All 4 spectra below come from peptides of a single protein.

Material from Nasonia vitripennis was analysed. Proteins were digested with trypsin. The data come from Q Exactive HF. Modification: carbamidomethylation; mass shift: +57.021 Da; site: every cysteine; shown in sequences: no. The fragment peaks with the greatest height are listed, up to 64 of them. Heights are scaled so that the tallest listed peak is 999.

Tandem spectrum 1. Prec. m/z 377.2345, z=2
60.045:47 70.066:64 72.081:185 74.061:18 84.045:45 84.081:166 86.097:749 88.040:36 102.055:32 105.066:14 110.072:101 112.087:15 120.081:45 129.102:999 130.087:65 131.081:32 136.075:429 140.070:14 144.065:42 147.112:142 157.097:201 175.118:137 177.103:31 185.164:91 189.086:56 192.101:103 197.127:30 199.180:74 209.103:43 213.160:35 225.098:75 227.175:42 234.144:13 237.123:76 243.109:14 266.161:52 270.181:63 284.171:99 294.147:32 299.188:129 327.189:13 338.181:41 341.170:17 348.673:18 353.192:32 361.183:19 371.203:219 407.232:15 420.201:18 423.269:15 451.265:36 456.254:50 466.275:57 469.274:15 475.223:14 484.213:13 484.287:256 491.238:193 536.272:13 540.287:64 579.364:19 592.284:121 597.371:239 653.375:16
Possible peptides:
  GVILSHK, 0.99
Explained peaks:
60.045 47 imm. S
70.066 64 unassigned
72.081 185 imm. V
74.061 18 unassigned
84.045 45 unassigned
84.081 166 imm. K-NH3
86.097 749 imm. L/I
88.040 36 unassigned
102.055 32 unassigned
105.066 14 unassigned
110.072 101 imm. H
112.087 15 unassigned
120.081 45 unassigned
129.102 999 a2
130.087 65 y1-NH3
131.081 32 unassigned
136.075 429 unassigned
140.070 14 unassigned
144.065 42 unassigned
147.112 142 y1
157.097 201 b2
175.118 137 unassigned
177.103 31 unassigned
185.164 91 int VI-CO
189.086 56 unassigned
192.101 103 unassigned
197.127 30 unassigned
199.180 74 int IL-CO
209.103 43 unassigned
213.160 35 int VI
225.098 75 int SH
227.175 42 int IL
234.144 13 unassigned
237.123 76 unassigned
243.109 14 unassigned
266.161 52 y2-H2O
270.181 63 b3
284.171 99 y2
294.147 32 unassigned
299.188 129 y5++
327.189 13 unassigned
338.181 41 int LSH
341.170 17 unassigned
348.673 18 unassigned
353.192 32 y3-H2O
361.183 19 unassigned
371.203 219 y3
407.232 15 unassigned
420.201 18 unassigned
423.269 15 unassigned
451.265 36 int ILSH
456.254 50 unassigned
466.275 57 y4-H2O
469.274 15 unassigned
475.223 14 unassigned
484.213 13 unassigned
484.287 256 y4
491.238 193 unassigned
536.272 13 unassigned
540.287 64 unassigned
579.364 19 y5-H2O
592.284 121 unassigned
597.371 239 y5
653.375 16 unassigned

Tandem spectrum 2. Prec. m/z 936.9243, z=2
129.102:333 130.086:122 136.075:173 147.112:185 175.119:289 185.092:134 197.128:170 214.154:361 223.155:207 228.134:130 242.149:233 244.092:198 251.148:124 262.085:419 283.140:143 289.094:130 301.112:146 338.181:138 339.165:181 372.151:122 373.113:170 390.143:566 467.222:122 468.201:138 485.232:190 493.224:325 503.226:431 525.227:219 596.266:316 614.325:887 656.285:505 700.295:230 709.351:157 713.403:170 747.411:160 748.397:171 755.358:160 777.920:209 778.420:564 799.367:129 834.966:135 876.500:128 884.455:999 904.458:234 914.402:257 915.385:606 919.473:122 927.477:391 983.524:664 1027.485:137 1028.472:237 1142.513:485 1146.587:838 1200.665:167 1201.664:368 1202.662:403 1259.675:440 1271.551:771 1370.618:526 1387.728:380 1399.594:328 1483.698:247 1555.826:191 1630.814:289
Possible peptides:
  TCQLVENICVYGDSSK, 0.99
Explained peaks:
129.102 333 y1-H2O
130.086 122 y1-NH3
136.075 173 imm. Y
147.112 185 y1
175.119 289 unassigned
185.092 134 unassigned
197.128 170 unassigned
214.154 361 unassigned
223.155 207 unassigned
228.134 130 unassigned
242.149 233 unassigned
244.092 198 unassigned
251.148 124 unassigned
262.085 419 b2
283.140 143 unassigned
289.094 130 unassigned
301.112 146 unassigned
338.181 138 unassigned
339.165 181 unassigned
372.151 122 unassigned
373.113 170 b3-NH3
390.143 566 b3
467.222 122 unassigned
468.201 138 unassigned
485.232 190 unassigned
493.224 325 y5
503.226 431 b4
525.227 219 unassigned
596.266 316 unassigned
614.325 887 unassigned
656.285 505 y6
700.295 230 unassigned
709.351 157 unassigned
713.403 170 unassigned
747.411 160 unassigned
748.397 171 unassigned
755.358 160 y7
777.920 209 unassigned
778.420 564 unassigned
799.367 129 unassigned
834.966 135 unassigned
876.500 128 unassigned
884.455 999 unassigned
904.458 234 unassigned
914.402 257 unassigned
915.385 606 y8
919.473 122 unassigned
927.477 391 unassigned
983.524 664 unassigned
1027.485 137 unassigned
1028.472 237 y9
1142.513 485 y10
1146.587 838 unassigned
1200.665 167 unassigned
1201.664 368 unassigned
1202.662 403 unassigned
1259.675 440 unassigned
1271.551 771 y11
1370.618 526 y12
1387.728 380 unassigned
1399.594 328 unassigned
1483.698 247 y13
1555.826 191 unassigned
1630.814 289 unassigned
Looks chimeric with: QINEGALYVGNVPENVR/2 at m/z 936.48, with y1 175.12, b2 242.15, b4 485.23, y5 614.33, y8 884.46, y9 983.52, y10 1146.59, y11 1259.68, y13 1387.73, y15 1630.81

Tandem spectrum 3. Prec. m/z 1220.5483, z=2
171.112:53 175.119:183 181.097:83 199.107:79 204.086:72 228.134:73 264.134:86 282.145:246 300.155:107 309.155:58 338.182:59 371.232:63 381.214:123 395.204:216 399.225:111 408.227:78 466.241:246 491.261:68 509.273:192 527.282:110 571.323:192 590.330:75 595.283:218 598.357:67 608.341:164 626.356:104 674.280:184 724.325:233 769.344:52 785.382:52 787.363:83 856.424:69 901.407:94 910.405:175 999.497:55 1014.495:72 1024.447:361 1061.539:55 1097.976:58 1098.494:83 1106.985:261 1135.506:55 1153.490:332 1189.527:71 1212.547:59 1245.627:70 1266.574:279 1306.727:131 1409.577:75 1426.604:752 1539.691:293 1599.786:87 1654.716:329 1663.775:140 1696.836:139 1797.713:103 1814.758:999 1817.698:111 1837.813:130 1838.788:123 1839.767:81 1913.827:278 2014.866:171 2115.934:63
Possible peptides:
  VGAPTTVCDICLENWEEAGYR, 0.99
Explained peaks:
171.112 53 int PT-CO
175.119 183 y1
181.097 83 int PT-H2O
199.107 79 int PT
204.086 72 unassigned
228.134 73 b3
264.134 86 unassigned
282.145 246 int PTT-H2O
300.155 107 int PTT
309.155 58 unassigned
338.182 59 y2
371.232 63 unassigned
381.214 123 unassigned
395.204 216 y3
399.225 111 int PTTV
408.227 78 b5-H2O
466.241 246 y4
491.261 68 unassigned
509.273 192 b6-H2O
527.282 110 b6
571.323 192 unassigned
590.330 75 unassigned
595.283 218 y5
598.357 67 a7
608.341 164 b7-H2O
626.356 104 b7
674.280 184 int PTTVCD
724.325 233 y6
769.344 52 unassigned
785.382 52 unassigned
787.363 83 unassigned
856.424 69 unassigned
901.407 94 b9
910.405 175 y7
999.497 55 unassigned
1014.495 72 b10
1024.447 361 y8
1061.539 55 unassigned
1097.976 58 y18-H2O++
1098.494 83 unassigned
1106.985 261 y18++
1135.506 55 unassigned
1153.490 332 y9
1189.527 71 unassigned
1212.547 59 unassigned
1245.627 70 unassigned
1266.574 279 y10
1306.727 131 unassigned
1409.577 75 y11-NH3
1426.604 752 y11
1539.691 293 y12
1599.786 87 unassigned
1654.716 329 y13
1663.775 140 unassigned
1696.836 139 unassigned
1797.713 103 y14-NH3
1814.758 999 y14
1817.698 111 unassigned
1837.813 130 unassigned
1838.788 123 unassigned
1839.767 81 unassigned
1913.827 278 y15
2014.866 171 y16
2115.934 63 unassigned

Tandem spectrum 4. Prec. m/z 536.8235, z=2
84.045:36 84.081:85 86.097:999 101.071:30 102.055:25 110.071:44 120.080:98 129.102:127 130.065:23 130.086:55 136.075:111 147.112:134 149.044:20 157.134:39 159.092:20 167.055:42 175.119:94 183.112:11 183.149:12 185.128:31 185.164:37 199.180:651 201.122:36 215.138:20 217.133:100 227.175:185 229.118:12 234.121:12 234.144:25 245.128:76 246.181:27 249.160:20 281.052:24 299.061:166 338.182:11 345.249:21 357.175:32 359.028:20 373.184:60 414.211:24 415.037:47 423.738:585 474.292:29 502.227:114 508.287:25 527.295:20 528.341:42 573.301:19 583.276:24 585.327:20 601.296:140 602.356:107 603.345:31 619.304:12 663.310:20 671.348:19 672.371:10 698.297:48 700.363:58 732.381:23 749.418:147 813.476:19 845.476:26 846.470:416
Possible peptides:
  IIPFQEVVK, 0.99
Explained peaks:
84.045 36 imm. E-H2O
84.081 85 imm. K-NH3
86.097 999 imm. L/I
101.071 30 imm. Q
102.055 25 imm. E
110.071 44 unassigned
120.080 98 imm. F
129.102 127 y1-H2O
130.065 23 unassigned
130.086 55 y1-NH3
136.075 111 unassigned
147.112 134 y1
149.044 20 unassigned
157.134 39 unassigned
159.092 20 unassigned
167.055 42 unassigned
175.119 94 unassigned
183.112 11 unassigned
183.149 12 unassigned
185.128 31 unassigned
185.164 37 unassigned
199.180 651 a2
201.122 36 int EV-CO
215.138 20 unassigned
217.133 100 int PF-CO
227.175 185 b2
229.118 12 int EV
234.121 12 unassigned
234.144 25 unassigned
245.128 76 int PF
246.181 27 y2
249.160 20 unassigned
281.052 24 unassigned
299.061 166 unassigned
338.182 11 unassigned
345.249 21 y3
357.175 32 int QEV
359.028 20 unassigned
373.184 60 int PFQ
414.211 24 unassigned
415.037 47 unassigned
423.738 585 y7++
474.292 29 y4
502.227 114 int PFQE
508.287 25 unassigned
527.295 20 unassigned
528.341 42 unassigned
573.301 19 unassigned
583.276 24 unassigned
585.327 20 y5-NH3
601.296 140 int PFQEV
602.356 107 unassigned
603.345 31 unassigned
619.304 12 unassigned
663.310 20 unassigned
671.348 19 unassigned
672.371 10 unassigned
698.297 48 unassigned
700.363 58 int PFQEVV
732.381 23 unassigned
749.418 147 y6
813.476 19 unassigned
845.476 26 unassigned
846.470 416 y7

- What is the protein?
  long-chain-fatty-acid--CoA ligase (100117877, A0A7M7H4A5).

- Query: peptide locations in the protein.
  IIPFQEVVK (253-261), GVILSHK (293-299), VGAPTTVCDICLENWEEAGYR (493-513), TCQLVENICVYGDSSK (598-613).

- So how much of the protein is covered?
  They cover 53 of 715 residues (7%).